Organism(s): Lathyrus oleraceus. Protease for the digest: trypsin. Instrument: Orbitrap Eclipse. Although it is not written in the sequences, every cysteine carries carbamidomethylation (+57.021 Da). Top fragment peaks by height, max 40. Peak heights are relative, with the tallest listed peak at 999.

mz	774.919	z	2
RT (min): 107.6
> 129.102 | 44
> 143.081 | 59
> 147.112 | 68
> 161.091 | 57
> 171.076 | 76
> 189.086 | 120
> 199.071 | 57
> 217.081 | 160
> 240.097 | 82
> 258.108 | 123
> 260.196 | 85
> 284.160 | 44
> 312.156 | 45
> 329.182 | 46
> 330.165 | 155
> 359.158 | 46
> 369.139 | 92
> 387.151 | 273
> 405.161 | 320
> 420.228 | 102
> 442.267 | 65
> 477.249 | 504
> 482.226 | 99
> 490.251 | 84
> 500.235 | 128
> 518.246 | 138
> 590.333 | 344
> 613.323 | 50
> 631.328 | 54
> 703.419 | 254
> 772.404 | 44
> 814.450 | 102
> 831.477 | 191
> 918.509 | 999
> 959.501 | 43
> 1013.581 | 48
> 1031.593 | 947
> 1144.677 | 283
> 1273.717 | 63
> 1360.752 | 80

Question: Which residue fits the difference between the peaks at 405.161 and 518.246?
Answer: The observed gap, 113.085, agrees with the residue mass of leucine or isoleucine (L/I), 113.084.

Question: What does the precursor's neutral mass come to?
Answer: It comes to 1547.823 Da, via (m/z − 1.00728) × 2.

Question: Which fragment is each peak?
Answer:
y1-H2O: 129.102
y1: 147.112
a2: 161.091
b2-H2O: 171.076
b2: 189.086
SE-H2O internal: 199.071
SE internal: 217.081
b3-H2O: 258.108
y2: 260.196
SEI-H2O internal: 312.156
LSQ internal: 329.182
SEI internal: 330.165
b4-H2O: 387.151
b4: 405.161
y3: 420.228
ILSQ internal: 442.267
y4: 477.249
a5: 490.251
b5-H2O: 500.235
b5: 518.246
y5: 590.333
b6-H2O: 613.323
b6: 631.328
y6: 703.419
y7-NH3: 814.450
y7: 831.477
y8: 918.509
b9: 959.501
y9-H2O: 1013.581
y9: 1031.593
y10: 1144.677
y11: 1273.717
y12: 1360.752

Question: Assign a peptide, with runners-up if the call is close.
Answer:
1. STSEILSQILGCLK (99%)

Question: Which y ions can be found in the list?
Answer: y1, y2, y3, y4, y5, y6, y7, y8, y9, y10, y11 and y12.

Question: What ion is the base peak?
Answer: It is y8 at m/z 918.509: the last 8 residues (SQILGCLK), charge 1+.

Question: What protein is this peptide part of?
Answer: PROP1-like PPR domain-containing protein (KIW84_074136, A0A9D4ZY80, Pisum sativum), residues 939 to 952.